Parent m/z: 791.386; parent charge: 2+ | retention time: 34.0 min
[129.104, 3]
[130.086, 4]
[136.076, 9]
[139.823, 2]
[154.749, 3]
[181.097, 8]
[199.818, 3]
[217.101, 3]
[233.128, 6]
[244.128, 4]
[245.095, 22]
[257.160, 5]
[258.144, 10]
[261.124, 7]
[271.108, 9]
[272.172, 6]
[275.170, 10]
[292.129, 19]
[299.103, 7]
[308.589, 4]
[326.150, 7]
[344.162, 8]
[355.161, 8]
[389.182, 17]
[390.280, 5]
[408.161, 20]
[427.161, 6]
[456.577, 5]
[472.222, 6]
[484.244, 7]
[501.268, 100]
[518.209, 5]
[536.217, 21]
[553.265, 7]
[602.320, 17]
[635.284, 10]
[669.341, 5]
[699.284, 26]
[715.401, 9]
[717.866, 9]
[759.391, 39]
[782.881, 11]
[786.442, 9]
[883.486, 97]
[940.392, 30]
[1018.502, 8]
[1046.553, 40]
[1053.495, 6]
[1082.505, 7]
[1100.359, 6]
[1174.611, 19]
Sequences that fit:
  M[+15.9949]PYQYPALTPEQK [0.99]
Modified residues: oxidation on M1
Elemental formula: C72H108N16O22S
Measured neutral mass: 1580.757 Da
Marked peaks:
y2: 275.17
y4: 501.27
y5: 602.32
y6: 715.40
y7: 786.44
y8: 883.49
y9: 1046.55
y10: 1174.61
y11 2+: 669.34
y12 2+: 717.87
b2: 245.10
b3: 408.16
b4: 536.22
b5: 699.28
y1-H2O: 129.10
y1-NH3: 130.09
y2-H2O: 257.16
y2-NH3: 258.14
y4-NH3: 484.24
b2-CH4SO: 181.10
b3-CH4SO: 344.16
b4-CH4SO: 472.22
b4-H2O: 518.21
b5-CH4SO: 635.28
a2: 217.10
precursor-CH4SO 2+: 759.39
precursor-NH3 2+: 782.88
int. PY-CO: 233.13
int. PY: 261.12
int. YQ: 292.13
int. PEQ: 355.16
int. PYQ: 389.18
immonium Y: 136.08

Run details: organism=Homo sapiens. Proteins were cut into peptides with trypsin. Dissociation method: HCD.